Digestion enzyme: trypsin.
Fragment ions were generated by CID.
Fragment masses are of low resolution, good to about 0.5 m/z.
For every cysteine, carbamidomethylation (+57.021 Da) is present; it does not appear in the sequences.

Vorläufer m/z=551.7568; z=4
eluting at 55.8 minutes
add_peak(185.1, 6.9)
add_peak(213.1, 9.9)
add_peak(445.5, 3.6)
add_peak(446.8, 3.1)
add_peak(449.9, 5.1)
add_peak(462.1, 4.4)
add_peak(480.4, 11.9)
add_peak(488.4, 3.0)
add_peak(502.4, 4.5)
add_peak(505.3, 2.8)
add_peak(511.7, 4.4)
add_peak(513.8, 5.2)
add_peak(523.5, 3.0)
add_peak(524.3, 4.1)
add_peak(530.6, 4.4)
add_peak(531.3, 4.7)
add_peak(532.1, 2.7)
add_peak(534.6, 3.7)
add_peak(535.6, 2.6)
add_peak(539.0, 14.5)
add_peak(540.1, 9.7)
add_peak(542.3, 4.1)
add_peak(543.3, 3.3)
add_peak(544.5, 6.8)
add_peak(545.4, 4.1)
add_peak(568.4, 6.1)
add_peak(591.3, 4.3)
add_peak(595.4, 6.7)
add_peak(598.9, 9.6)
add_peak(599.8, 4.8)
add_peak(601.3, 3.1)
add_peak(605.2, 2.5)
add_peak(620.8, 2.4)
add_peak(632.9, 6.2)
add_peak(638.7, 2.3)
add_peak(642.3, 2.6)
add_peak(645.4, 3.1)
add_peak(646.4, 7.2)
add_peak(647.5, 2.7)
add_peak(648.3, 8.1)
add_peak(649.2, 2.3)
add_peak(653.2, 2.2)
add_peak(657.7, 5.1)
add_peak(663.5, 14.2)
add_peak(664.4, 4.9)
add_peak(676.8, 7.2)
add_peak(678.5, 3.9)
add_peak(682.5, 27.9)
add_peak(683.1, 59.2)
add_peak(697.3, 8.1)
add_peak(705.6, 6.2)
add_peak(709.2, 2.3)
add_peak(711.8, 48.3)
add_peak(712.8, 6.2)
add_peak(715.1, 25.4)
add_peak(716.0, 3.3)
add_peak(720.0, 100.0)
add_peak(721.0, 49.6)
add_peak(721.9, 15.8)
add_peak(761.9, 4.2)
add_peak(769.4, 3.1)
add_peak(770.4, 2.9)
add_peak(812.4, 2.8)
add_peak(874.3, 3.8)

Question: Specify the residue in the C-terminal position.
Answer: It is lysine (K).

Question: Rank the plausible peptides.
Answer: ASGEHVTEEEIESLMKDGDK [confident]

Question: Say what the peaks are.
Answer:
568.4  y10^2
632.9  y11^2
682.5  b7
683.1  y18^3
697.3  y12^2
711.8  y19^3
761.9  y13^2

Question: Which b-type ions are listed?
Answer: b7.

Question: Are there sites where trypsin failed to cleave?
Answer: Missed sites: 1, after K16.